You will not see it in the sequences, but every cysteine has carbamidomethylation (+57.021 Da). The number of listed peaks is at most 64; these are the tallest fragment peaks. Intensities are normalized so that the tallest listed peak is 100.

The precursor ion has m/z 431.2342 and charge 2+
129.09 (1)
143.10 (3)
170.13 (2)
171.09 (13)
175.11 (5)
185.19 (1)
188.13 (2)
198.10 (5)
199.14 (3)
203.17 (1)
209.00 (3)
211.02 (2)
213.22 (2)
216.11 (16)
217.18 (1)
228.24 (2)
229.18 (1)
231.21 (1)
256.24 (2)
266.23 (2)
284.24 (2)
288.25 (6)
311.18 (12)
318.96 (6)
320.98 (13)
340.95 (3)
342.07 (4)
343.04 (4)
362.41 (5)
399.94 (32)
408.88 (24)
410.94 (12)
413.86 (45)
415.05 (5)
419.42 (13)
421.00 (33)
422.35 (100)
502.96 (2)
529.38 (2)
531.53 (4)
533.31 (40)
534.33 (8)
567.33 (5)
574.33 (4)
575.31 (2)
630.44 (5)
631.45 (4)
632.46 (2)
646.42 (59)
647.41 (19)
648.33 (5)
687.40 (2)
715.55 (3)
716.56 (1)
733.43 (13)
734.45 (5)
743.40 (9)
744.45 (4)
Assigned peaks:
mz,ion
175.11,y1 +R
288.25,y2 +L
419.42,y3 +M
646.42,y6 +AVG
733.43,y7 +S
216.11,b2 +QS
574.33,b6
687.40,b7 +L
198.10,b2-H2O
422.35,precursor-H2O^2
647.41,y6 iso1
734.45,y7 iso1
Best candidate: QSAVGMLR - 0.98
Mods: none | Formula: C35H64N12O11S | Bonds covered: 5 of 7 | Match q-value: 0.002

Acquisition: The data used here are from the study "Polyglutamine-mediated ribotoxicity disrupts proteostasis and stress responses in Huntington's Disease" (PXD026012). Species in the dataset: Homo sapiens and Mus musculus. Polysome or detergent-resistant aggregate proteins precipitated with methanol-chloroform, reduced, alkylated and trypsin digested in urea. Peptides were separated by nanoLC on a C18 EASY-Spray column and analysed by data-dependent MS/MS on a Q Exactive Plus or Orbitrap Elite. Recorded for this sample: method: CID, ion trap MS/MS peak list (MaxQuant). The proteins underwent trypsin digestion. Expect fragment mass errors of up to 0.5 m/z.